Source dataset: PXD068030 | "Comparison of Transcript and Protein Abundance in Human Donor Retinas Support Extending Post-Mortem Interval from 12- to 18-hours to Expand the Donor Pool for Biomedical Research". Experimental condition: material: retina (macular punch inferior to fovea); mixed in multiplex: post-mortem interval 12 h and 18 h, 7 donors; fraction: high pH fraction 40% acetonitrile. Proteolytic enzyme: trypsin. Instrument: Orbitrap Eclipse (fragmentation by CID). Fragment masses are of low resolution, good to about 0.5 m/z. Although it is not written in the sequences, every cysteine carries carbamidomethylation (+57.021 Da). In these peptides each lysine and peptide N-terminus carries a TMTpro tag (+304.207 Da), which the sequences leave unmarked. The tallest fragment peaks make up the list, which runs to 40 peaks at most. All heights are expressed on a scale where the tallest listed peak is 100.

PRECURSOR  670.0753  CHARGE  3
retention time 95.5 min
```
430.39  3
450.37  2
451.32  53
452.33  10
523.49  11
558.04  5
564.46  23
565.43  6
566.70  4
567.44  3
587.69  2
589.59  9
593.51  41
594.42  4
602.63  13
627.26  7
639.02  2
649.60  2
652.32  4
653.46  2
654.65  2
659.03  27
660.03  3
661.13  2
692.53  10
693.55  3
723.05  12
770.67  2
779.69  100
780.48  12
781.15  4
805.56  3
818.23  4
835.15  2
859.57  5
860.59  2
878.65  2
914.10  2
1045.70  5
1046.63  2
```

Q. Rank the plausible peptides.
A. {"EALQLWSALQLK": "secure, 99%"}

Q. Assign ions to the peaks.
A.
* 451.32 = y1+
* 564.46 = y2+
* 692.53 = y3+
* 805.56 = y4+
* 1045.70 = b6+
* 523.49 = b6++
* 602.63 = b8++
* 659.03 = b9++
* 723.05 = b10++
* 779.69 = b11++
* 558.04 = b7-H2O++
* 593.51 = b8-H2O++
* 770.67 = b11-H2O++
* 452.33 = y1+ isotope
* 565.43 = y2+ isotope
* 693.55 = y3+ isotope
* 1046.63 = b6+ isotope

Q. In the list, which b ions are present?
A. b6, b8, b9, b10 and b11.

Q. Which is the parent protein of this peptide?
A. Ketosamine-3-kinase (FN3KRP, Q9HA64), residues 188 to 199.

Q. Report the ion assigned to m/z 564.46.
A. The peak at m/z 564.46 comes from y2+, that is, the last 2 residues (LK), charge 1+.

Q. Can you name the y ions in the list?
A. y1, y2, y3 and y4.